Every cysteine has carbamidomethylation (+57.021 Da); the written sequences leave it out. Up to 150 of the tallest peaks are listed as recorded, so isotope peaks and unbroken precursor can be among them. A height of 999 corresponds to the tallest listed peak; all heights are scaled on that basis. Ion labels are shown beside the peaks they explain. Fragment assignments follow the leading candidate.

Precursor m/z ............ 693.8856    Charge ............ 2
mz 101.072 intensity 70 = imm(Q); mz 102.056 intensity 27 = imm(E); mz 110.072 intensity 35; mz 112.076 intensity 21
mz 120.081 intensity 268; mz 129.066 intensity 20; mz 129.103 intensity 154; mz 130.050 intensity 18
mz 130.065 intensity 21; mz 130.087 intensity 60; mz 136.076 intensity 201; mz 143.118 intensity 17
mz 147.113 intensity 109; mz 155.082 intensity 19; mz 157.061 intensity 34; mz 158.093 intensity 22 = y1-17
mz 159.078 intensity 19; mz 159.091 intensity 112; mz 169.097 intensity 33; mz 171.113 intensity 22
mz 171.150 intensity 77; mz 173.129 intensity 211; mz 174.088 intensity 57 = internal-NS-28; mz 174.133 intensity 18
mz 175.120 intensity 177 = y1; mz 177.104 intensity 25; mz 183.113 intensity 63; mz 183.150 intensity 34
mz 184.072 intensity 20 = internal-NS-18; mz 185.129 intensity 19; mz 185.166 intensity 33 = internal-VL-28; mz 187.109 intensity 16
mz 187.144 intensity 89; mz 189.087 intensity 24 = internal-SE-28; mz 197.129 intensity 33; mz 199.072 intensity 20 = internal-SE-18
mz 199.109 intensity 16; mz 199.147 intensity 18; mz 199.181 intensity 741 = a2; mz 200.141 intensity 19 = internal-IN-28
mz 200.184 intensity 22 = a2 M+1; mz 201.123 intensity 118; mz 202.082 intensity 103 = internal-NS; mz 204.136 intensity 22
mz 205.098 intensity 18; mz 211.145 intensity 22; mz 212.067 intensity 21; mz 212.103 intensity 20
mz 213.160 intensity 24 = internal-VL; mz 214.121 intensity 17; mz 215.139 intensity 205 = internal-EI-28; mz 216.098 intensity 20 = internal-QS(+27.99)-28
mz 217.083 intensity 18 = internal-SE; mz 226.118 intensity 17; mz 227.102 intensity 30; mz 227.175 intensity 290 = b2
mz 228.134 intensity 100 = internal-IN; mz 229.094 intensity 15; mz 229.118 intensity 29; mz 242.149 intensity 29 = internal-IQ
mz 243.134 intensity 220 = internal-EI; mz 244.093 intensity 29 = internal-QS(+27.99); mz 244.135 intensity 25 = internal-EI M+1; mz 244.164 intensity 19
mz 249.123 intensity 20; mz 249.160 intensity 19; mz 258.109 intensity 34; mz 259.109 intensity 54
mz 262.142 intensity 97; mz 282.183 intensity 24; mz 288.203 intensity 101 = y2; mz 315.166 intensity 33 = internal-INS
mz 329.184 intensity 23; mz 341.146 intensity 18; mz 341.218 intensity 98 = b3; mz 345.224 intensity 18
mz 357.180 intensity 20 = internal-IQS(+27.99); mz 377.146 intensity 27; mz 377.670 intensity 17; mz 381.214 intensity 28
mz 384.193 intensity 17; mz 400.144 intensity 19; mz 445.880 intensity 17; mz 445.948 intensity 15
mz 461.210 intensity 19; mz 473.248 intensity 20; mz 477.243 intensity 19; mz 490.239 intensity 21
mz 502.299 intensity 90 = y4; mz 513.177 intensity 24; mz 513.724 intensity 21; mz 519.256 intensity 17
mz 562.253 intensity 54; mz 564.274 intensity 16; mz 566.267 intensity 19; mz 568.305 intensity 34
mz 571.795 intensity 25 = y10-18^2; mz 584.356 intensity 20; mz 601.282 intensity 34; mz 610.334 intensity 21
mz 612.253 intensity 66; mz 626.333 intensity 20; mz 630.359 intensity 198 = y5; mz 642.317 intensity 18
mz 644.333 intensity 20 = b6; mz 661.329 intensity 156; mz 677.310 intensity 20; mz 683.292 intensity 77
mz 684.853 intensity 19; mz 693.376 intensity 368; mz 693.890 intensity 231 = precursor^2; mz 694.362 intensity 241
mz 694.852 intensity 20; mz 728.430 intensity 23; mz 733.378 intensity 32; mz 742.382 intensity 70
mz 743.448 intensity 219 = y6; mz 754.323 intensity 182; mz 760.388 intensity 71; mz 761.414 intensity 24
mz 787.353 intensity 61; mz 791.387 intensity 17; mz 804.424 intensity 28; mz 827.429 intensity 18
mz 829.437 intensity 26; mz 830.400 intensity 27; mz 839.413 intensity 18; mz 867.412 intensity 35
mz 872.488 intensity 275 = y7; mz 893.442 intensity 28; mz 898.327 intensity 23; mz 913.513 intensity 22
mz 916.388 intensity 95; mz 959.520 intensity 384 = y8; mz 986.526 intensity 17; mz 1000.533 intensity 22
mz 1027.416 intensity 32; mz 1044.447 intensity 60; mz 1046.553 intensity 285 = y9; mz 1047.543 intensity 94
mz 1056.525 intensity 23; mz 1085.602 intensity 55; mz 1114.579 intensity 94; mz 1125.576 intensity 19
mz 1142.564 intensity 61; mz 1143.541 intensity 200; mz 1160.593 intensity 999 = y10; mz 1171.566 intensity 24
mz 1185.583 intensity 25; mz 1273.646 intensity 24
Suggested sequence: LINSSEIQS(+27.99)VLR - probable, 90%
PTMs: formylation on S9 | Elemental formula: C59H103N17O21 | Calculated mass: 1385.7514 Da | Error: +3.7 ppm | Intensity explained: 49% | Source protein: Large ribosomal subunit protein uL4 C-terminal domain-containing protein (SMACR_02606, A0A8S9A057) | Taxon: Sordaria macrospora | Measured neutral mass: 1385.757 Da

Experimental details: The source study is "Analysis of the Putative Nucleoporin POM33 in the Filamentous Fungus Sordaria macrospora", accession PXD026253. Sampled organism(s): Sordaria macrospora. Recorded for this sample: material: mycelium; medium: biomalt maize medium (BMM), liquid; time: 3 days growth; extract: anti-TagRFP-T pulldown, in-gel tryptic digest. enzyme=trypsin. Data were collected on Q Exactive HF. The peak lists were processed by MaxQuant, which moves fragments of known charge to their 1+ m/z.